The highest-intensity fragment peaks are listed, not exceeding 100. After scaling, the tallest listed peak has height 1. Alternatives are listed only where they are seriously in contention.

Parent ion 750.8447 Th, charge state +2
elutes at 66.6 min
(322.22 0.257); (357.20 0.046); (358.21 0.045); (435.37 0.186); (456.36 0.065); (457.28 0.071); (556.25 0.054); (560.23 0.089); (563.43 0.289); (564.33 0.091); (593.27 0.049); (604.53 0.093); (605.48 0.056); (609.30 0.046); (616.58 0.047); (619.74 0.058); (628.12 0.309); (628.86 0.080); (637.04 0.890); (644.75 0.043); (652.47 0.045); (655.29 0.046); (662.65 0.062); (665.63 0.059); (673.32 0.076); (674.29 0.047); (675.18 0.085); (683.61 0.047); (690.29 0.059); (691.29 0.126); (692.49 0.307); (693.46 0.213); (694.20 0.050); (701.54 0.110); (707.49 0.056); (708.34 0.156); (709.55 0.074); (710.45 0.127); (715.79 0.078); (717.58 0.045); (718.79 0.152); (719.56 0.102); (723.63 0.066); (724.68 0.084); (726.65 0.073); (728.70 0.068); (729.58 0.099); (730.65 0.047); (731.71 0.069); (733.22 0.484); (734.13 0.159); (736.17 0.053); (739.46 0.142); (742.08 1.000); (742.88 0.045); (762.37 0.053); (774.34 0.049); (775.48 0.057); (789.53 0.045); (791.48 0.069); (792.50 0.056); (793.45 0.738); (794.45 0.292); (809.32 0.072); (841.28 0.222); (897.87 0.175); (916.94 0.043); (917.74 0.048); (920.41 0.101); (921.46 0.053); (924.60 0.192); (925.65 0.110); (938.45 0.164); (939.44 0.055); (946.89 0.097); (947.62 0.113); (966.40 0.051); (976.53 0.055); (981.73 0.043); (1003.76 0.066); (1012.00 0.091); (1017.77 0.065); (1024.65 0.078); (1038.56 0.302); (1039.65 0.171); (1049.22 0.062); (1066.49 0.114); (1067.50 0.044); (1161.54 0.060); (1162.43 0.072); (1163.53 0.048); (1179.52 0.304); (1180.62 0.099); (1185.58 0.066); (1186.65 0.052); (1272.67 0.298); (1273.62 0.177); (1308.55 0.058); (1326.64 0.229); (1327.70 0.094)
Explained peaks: y2 +FR (322.22) | y3 +I (435.37) | y4 +Q (563.43) | y5 +E (692.49) | y6 +T (793.45) | y7 +M (924.60) | y8 +N (1038.56) | y9 +M[Oxidation] (1185.58) | y10 +S (1272.67) | y10++ (637.04) | y11++ +E (701.54) | b6 (708.34) | b7 +T (809.32) | b8 +E (938.45) | b9 +Q (1066.49) | b10 +I (1179.52) | b11 +F (1326.64) | y6-H2O (775.48) | b5-NH3 (560.23) | b6-H2O (690.29) | b6-NH3 (691.29) | b7-H2O (791.48) | b8-H2O (920.41) | b10-H2O (1161.54) | b11-H2O (1308.55) | prec-H2O++ (742.08) | y4 iso1 (564.33) | y6 iso1 (794.45) | y7 iso1 (925.65) | b8 iso1 (939.44) | y8 iso1 (1039.65) | b9 iso1 (1067.50) | b10 iso1 (1180.62) | y9 iso1 (1186.65) | y10 iso1 (1273.62) | b11 iso1 (1327.70)
Peptide call: VESM[Oxidation]NMTEQIFR
Probability correct: 99%
PTMs: oxidation on M4; Formula: C62H101N17O22S2; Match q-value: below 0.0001; Protein: Transcription termination/antitermination protein NusG (nusG, P0C1S3); Residues: 31-42; Organism: Staphylococcus aureus; Neutral mass: 1499.675 Da

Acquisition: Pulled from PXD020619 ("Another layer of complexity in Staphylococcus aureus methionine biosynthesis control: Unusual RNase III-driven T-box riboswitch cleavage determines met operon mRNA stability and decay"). Taxonomy: Staphylococcus aureus subsp. aureus str. Newman. Enzyme: trypsin. Fragmentation: CID. Low-resolution MS/MS; allow 0.5 m/z on fragment masses.